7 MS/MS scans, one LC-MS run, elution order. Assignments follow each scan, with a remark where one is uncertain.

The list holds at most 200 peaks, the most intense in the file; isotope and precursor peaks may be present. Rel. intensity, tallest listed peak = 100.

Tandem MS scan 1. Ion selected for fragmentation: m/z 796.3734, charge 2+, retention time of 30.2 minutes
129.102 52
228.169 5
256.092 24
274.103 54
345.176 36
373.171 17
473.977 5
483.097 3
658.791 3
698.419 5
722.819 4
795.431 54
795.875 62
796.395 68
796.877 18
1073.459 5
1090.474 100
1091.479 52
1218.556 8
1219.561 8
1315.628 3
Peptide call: GTDVKPSSNHYEEK picked at isotope +1 (good)
Explained intensity: 70%
Protein match: GTP pyrophosphokinase (relA, Q88MB8)
Species: Pseudomonas putida
Precursor neutral mass: 1590.732 Da (M+1 peak)
Fragment annotation:
mz,ion
129.102,y1-H2O
228.169,internal-VK
256.092,b3-H2O
274.103,b3
345.176,a4
373.171,b4
722.819,b13++
795.875,precursor++
1073.459,y9-NH3
1090.474,y9
1091.479,y9 13C

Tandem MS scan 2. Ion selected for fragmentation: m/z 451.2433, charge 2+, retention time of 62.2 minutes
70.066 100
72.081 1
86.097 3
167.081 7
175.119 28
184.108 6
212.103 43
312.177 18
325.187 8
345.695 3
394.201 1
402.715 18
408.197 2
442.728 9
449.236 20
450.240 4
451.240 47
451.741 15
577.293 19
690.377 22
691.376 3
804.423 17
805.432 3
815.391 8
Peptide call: PNLQHHR (firm)
Explained intensity: 95%
Protein match: Large ribosomal subunit protein bL28 (rpmB, Q88C99)
Species: Pseudomonas putida
Precursor neutral mass: 900.472 Da
Fragment annotation:
mz,ion
70.066,imm(P)
86.097,imm(L/I)
175.119,y1
184.108,a2
212.103,b2
312.177,y2
325.187,b3
345.695,y5++
394.201,y6-NH3++
402.715,y6++
442.728,precursor-NH3++
449.236,y3
450.240,y3 13C
451.240,precursor++
451.741,precursor++ 13C
577.293,y4
690.377,y5
691.376,y5 13C
804.423,y6
805.432,y6 13C

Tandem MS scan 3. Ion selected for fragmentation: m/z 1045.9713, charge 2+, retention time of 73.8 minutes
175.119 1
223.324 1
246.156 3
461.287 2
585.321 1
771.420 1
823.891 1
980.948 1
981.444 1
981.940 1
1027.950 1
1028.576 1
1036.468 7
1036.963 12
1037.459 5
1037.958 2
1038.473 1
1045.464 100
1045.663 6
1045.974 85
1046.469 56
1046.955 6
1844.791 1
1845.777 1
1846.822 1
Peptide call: ENAEYHAAREEQGMVEAR picked at isotope +1 (good)
Explained intensity: 11%
Protein match: Transcription elongation factor GreA (greA, Q88DU7)
Species: Pseudomonas putida
Precursor neutral mass: 2089.928 Da (M+1 peak)
Fragment annotation:
mz,ion
175.119,y1
246.156,y2
823.891,y14++
980.948,y17++
981.444,y17++ 13C
981.940,y17++ 13C2
1036.468,precursor-H2O++
1036.963,precursor-NH3++
1037.459,precursor-NH3++ 13C
1037.958,precursor-NH3++ 13C2
1844.791,b16

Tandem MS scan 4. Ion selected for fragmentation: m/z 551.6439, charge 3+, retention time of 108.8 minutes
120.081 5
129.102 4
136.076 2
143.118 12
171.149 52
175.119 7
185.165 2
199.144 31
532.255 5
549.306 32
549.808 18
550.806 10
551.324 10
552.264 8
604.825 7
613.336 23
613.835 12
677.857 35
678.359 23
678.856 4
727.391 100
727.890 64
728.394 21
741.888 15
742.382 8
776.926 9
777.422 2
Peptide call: VVVEQPAGLREEIGR picked at isotope +1 (good)
Explained intensity: 84%
Protein match: Transcriptional factor-related protein (PP_0173, Q88RF7)
Species: Pseudomonas putida
Precursor neutral mass: 1651.910 Da (M+1 peak)
Fragment annotation:
mz,ion
171.149,a2
175.119,y1
199.144,b2
549.306,y10++
549.808,y10++ 13C
604.825,y11-NH3++
613.336,y11++
613.835,y11++ 13C
677.857,y12++
678.359,y12++ 13C
678.856,y12++ 13C2
727.391,y13++
727.890,y13++ 13C
728.394,y13++ 13C2
776.926,y14++
777.422,y14++ 13C

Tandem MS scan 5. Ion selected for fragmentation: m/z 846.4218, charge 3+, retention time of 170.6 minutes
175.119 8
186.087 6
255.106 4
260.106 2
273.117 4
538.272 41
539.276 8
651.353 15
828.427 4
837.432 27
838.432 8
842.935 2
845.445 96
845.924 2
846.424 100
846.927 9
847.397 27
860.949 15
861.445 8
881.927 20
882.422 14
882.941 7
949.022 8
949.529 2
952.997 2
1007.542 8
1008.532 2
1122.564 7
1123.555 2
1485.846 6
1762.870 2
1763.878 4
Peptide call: GQSLMQKPPVESMDGLWLPHER picked at isotope +2 (good)
Explained intensity: 38%
Protein match: Luciferase-like monooxygenase (PP_0088, Q88RP1)
Species: Pseudomonas putida
Precursor neutral mass: 2536.244 Da (M+2 peak)
Fragment annotation:
mz,ion
175.119,y1
186.087,b2
255.106,b3-H2O
260.106,internal-MQ
273.117,b3
538.272,y4
539.276,y4 13C
651.353,y5
837.432,y6
838.432,y6 13C
881.927,y15++
882.422,y15++ 13C
1007.542,y8
1122.564,y9
1762.870,y15
1763.878,y15 13C

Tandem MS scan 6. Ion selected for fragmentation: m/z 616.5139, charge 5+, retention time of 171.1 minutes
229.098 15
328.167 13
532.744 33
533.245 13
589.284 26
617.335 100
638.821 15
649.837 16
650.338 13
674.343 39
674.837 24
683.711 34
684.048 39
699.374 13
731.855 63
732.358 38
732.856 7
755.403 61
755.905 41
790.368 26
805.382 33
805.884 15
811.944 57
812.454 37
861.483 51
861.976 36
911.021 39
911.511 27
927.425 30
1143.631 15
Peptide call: VKLVADWNKDEVAFDAVIHHGDSDQLR picked at isotope +1 (tentative); VKLVADWQKDDVAFDAVIHHGDSDQLR picked at isotope +1 (tentative)
Precursor neutral mass: 3077.533 Da (M+1 peak)
Fragment annotation (best match):
mz,ion
532.744,y9++
533.245,y9++ 13C
589.284,y10++
638.821,y11++
649.837,b11++
650.338,b11++ 13C
674.343,y12++
699.374,b12++
731.855,y13++
732.358,y13++ 13C
732.856,y13++ 13C2
790.368,y7
805.382,y14++
805.884,y14++ 13C
927.425,y8

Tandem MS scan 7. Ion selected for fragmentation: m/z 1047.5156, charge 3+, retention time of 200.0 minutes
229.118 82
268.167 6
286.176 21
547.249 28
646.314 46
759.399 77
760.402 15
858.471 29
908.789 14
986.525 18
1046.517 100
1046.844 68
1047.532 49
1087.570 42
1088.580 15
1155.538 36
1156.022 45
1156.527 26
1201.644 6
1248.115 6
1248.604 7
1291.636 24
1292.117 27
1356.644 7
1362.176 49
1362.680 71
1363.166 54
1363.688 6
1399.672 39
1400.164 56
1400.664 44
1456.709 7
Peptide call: VEISESGDSSFIKGDQMELTQVLVENER picked at isotope +1 (good)
Explained intensity: 47%
Protein match: DNA-directed RNA polymerase subunit beta' (rpoC, Q88QP1)
Species: Pseudomonas putida
Precursor neutral mass: 3139.525 Da (M+1 peak)
Fragment annotation:
mz,ion
229.118,b2
547.249,y4
646.314,y5
759.399,y6
760.402,y6 13C
858.471,y7
986.525,y8
1087.570,y9
1088.580,y9 13C
1248.115,y22++
1291.636,y23++
1399.672,y25++
1400.164,y25++ 13C
1400.664,y25++ 13C2

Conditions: The biological material was derived from Pseudomonas putida KT2440. The sample: strain: PaW85 (KT2440 isogenic); material: whole cells; genotype: rluA deletion; medium: M9 glucose + casamino acids; time: mid-log phase. Proteins were subjected to digestion with trypsin. Instrument for these spectra: LTQ Orbitrap XL.